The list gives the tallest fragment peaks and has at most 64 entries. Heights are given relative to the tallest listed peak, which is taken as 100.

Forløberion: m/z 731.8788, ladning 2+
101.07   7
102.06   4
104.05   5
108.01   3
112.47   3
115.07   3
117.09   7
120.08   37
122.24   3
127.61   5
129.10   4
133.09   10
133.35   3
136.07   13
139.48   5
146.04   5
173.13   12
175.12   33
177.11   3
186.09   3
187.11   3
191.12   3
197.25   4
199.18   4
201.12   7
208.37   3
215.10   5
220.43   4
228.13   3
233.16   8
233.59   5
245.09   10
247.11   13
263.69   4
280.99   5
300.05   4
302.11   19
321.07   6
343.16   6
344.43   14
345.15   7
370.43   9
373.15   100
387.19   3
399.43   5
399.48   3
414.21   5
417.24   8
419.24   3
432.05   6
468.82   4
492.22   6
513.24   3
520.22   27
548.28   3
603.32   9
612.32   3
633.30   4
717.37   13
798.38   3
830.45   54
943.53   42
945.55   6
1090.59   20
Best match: FD[-18.0106]GAFIINWLER
ID confidence: 0.90
Formula: C71H99N17O17
Share of listed intensity explained: 62%
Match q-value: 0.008
Source protein: DNA polymerase (2, P03680)
Protein positions: 65-76
Measured neutral mass: 1461.743 Da
Order not shown by the fragments: F1-D2, L10-E11
Identified fragments: {"y1": 175.12, "y3": 417.24, "y4": 603.32, "y5": 717.37, "y6": 830.45, "y7": 943.53, "y8": 1090.59, "b2": 245.09, "b3": 302.11, "b4": 373.15, "b5": 520.22, "b6": 633.30, "a4": 345.15, "a5": 492.22, "internal IN": 228.13, "internal INW": 414.21, "immonium E": 102.06, "immonium F": 120.08}

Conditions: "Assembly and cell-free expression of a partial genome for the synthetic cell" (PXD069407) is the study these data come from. Sample conditions: material: cell-free expression reaction (PURE system); time: 16 h at 37 °C; extract: tryptic digest. The peptides come from proteins digested with trypsin. Run on Q Exactive.